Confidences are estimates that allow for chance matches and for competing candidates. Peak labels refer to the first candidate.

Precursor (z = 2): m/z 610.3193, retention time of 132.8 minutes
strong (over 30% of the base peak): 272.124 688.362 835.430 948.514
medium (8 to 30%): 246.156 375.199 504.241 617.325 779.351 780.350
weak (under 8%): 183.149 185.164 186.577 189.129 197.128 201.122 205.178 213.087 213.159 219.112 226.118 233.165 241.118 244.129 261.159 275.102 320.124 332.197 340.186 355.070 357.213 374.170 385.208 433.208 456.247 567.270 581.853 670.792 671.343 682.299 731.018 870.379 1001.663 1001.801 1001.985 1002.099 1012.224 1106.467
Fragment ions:
- y2 +AR, 246.156
- y3 +E, 375.199
- y4 +E, 504.241
- y5 +L, 617.325
- y6 +A, 688.362
- y7 +F, 835.430
- y8 +L, 948.514
- b3 +GDV, 272.124
- b4 +L, 385.208
- a3, 244.129
- int. VL-CO, 185.164
- int. VL, 213.159
- int. FA, 219.112
- int. LF-CO, 233.165
- int. LF, 261.159
- int. LFA, 332.197
Peptide call: GDVLFALEEAR - confident
Theoretical neutral mass: 1218.6245 Da
Share of listed intensity explained: 75%
Bond coverage: 7 of 10
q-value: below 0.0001
Organism: Chlorobaculum tepidum
Neutral mass: 1218.624 Da
Order not fixed by the main ion series: G1-V3, A10-R11
Probable second peptide in the scan: EKVEEFGIDPDNMFR (3+, m/z 609.29): b3 357.213, y4 567.270, y5 682.299, y6 779.351

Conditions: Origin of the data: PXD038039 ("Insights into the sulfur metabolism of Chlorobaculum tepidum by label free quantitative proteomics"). The sample derives from Chlorobaculum tepidum TLS. The peptides result from digestion with trypsin. Fragmentation by HCD.